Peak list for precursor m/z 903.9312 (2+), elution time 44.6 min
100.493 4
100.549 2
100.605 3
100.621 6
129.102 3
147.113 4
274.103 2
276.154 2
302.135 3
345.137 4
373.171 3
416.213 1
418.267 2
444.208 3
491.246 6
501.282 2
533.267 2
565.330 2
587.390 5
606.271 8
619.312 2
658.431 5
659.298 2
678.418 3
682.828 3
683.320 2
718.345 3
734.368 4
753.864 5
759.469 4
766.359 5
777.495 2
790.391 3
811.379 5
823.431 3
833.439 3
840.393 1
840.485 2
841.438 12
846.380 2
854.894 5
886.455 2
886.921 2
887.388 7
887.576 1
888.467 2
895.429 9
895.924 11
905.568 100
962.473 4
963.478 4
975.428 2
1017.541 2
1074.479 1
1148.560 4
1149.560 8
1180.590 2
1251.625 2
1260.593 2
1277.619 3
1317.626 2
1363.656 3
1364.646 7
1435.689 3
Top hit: VSDAASQWEVKDGSAEK
Posterior probability: 99%
Modified residues: none
Molecular formula: C76H119N21O30
Theoretical neutral mass: 1805.8432 Da
Precursor error: +2.6 ppm
Bonds covered: 11 of 16
Protein: Lamin tail domain-containing protein (DWX27_04505, A0A415A8L3)
Location: 157-173
Taxon: Bacteroides intestinalis
Neutral mass: 1805.848 Da
Explained peaks:
100.493 4 none
100.549 2 none
100.605 3 none
100.621 6 none
129.102 3 y1-H2O
147.113 4 y1
274.103 2 none
276.154 2 y2
302.135 3 b3
345.137 4 none
373.171 3 b4
416.213 1 y4-H2O
418.267 2 none
444.208 3 b5
491.246 6 y5
501.282 2 none
533.267 2 none
565.330 2 none
587.390 5 none
606.271 8 y6
619.312 2 none
658.431 5 none
659.298 2 b7
678.418 3 none
682.828 3 none
683.320 2 none
718.345 3 none
734.368 4 y7
753.864 5 none
759.469 4 none
766.359 5 b15^2
777.495 2 none
790.391 3 none
811.379 5 none
823.431 3 none
833.439 3 y8
840.393 1 none
840.485 2 none
841.438 12 none
846.380 2 none
854.894 5 none
886.455 2 none
886.921 2 none
887.388 7 none
887.576 1 none
888.467 2 none
895.429 9 none
895.924 11 none
905.568 100 none
962.473 4 y9
963.478 4 y9 M+1
975.428 2 none
1017.541 2 none
1074.479 1 none
1148.560 4 y10
1149.560 8 none
1180.590 2 none
1251.625 2 none
1260.593 2 none
1277.619 3 none
1317.626 2 none
1363.656 3 y12
1364.646 7 none
1435.689 3 none

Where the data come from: Proteolysis was carried out with trypsin. Measured on Orbitrap Exploris 480 (HCD).